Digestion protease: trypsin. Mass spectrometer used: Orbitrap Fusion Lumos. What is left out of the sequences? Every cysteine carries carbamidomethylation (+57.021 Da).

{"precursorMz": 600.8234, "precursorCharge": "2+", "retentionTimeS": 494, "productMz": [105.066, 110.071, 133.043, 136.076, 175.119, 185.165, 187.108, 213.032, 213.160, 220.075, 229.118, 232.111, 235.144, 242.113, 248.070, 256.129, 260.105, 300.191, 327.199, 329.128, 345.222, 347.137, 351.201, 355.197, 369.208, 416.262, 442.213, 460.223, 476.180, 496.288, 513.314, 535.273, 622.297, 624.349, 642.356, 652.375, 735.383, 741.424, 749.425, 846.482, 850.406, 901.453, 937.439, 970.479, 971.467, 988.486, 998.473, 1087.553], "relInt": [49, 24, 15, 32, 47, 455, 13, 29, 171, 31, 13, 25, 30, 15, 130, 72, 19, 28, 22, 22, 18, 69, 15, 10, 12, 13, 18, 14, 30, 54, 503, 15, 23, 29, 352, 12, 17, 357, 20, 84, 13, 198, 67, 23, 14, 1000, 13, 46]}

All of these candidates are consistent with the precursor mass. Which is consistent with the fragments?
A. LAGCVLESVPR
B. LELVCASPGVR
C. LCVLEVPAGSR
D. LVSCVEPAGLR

(D)

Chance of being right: 99%
Fragment matches: y9 = 988.486, y5 = 513.314, a2 = 185.165, y7 = 741.424, y6 = 642.356, y8 = 901.453, b2 = 213.160, int. SC = 248.070, int. VSC = 347.137, y5-NH3 = 496.288, y1 = 175.119, y10 = 1087.553, int. SC-CO = 220.075, int. SCVE = 476.180, y6-H2O = 624.349, b3 = 300.191, int. CV-CO = 232.111, y9-H2O = 970.479, int. VSC-H2O = 329.128, int. CV = 260.105, b4-H2O = 442.213, y3 = 345.222, imm C(cam) = 133.043, y10-H2O(2+) = 535.273, y9-NH3 = 971.467, b4 = 460.223, int. VE = 229.118, int. VS = 187.108, y4 = 416.262